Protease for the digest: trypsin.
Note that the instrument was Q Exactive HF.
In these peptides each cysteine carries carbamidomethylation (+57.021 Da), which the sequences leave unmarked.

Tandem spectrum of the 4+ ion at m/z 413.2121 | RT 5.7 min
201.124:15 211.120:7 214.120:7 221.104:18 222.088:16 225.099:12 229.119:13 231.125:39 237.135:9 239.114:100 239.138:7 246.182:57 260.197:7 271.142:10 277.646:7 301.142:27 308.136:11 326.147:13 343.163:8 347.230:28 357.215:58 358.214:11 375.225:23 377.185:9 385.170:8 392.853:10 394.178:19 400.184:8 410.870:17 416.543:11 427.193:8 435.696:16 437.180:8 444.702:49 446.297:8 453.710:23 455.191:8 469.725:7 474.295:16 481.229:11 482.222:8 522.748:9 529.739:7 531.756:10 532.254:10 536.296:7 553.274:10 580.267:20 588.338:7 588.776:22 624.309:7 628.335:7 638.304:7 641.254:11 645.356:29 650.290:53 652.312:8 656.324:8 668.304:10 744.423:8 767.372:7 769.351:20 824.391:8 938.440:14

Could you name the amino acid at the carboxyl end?
Lysine, symbol K.

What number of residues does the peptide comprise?
Its length is 15 residues.

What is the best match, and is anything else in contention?
1) THSEGEKHVGNVEVK | 99%

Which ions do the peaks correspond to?
201.124 -> internal VE-28, 211.120 -> a2, 214.120 -> internal NV, 221.104 -> b2-18, 225.099 -> internal HS, 229.119 -> internal VE, 237.135 -> internal HV, 239.114 -> b2, 246.182 -> y2, 271.142 -> internal VGN, 308.136 -> b3-18, 326.147 -> b3, 343.163 -> internal NVE, 357.215 -> y3-18, 375.225 -> y3, 392.853 -> b11(3+), 400.184 -> internal GNVE, 427.193 -> a4, 437.180 -> b4-18, 444.702 -> b8-18(2+), 453.710 -> b8(2+), 455.191 -> b4, 474.295 -> y4, 522.748 -> b10-18(2+), 531.756 -> b10(2+), 532.254 -> b10(2+)+i, 580.267 -> b11-17(2+), 588.338 -> y5, 588.776 -> b11(2+), 628.335 -> y6-17, 638.304 -> b12(2+), 641.254 -> b6, 645.356 -> y6, 744.423 -> y7, 769.351 -> b7

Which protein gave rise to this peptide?
Apolipophorin isoform X1 (LOC113521068, A0A6J1X726), residues 1780 to 1794.

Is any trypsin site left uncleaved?
Yes: after K7 (1 in all).

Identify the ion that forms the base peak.
The signal at m/z 239.114 corresponds to b2, namely the first 2 residues (TH), charge 1+.